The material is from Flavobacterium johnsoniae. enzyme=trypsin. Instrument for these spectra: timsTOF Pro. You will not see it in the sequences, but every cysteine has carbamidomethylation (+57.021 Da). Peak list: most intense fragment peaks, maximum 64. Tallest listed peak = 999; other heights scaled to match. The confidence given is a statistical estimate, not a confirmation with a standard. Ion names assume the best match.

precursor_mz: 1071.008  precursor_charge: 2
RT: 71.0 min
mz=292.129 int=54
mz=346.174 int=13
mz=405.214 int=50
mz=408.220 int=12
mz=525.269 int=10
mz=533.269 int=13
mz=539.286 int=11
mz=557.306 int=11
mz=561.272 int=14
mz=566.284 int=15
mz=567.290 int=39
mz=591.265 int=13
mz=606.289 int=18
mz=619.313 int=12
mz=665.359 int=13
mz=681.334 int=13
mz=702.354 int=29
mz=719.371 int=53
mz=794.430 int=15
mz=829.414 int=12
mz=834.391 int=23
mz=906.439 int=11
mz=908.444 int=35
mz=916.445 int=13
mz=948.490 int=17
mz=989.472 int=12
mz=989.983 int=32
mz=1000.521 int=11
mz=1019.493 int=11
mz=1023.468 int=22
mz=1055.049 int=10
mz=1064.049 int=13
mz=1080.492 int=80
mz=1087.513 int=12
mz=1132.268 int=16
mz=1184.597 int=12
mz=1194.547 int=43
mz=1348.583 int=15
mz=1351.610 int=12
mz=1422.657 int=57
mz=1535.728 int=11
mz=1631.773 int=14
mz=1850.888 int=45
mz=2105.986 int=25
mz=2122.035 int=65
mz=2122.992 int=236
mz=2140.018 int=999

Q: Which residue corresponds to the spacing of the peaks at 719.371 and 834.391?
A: gap=115.020; residue=aspartate (D); residue mass=115.027

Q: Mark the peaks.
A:
- 292.129: b2
- 405.214: b3
- 566.284: y4
- 606.289: b5
- 665.359: y5
- 702.354: b6-NH3
- 719.371: b6
- 834.391: b7
- 908.444: y7
- 916.445: y16-H2O^2+
- 989.472: y17^2+
- 1023.468: y8
- 1080.492: y9
- 1194.547: y10
- 1348.583: b12
- 1422.657: y12
- 1535.728: y13
- 1631.773: y14-H2O

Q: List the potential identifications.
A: YQISNLDLNGDDQVDYLR (prob. 0.99)

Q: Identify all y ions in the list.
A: y4, y5, y7, y8, y9, y10, y12, y13 and y17.

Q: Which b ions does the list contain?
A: b2, b3, b5, b6, b7 and b12.

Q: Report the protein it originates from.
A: DUF3300 domain-containing protein (BKM63_23170, A0A1J7CDX0), residues 64 to 81 (shared; other genes: 1).

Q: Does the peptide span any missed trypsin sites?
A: Zero missed sites.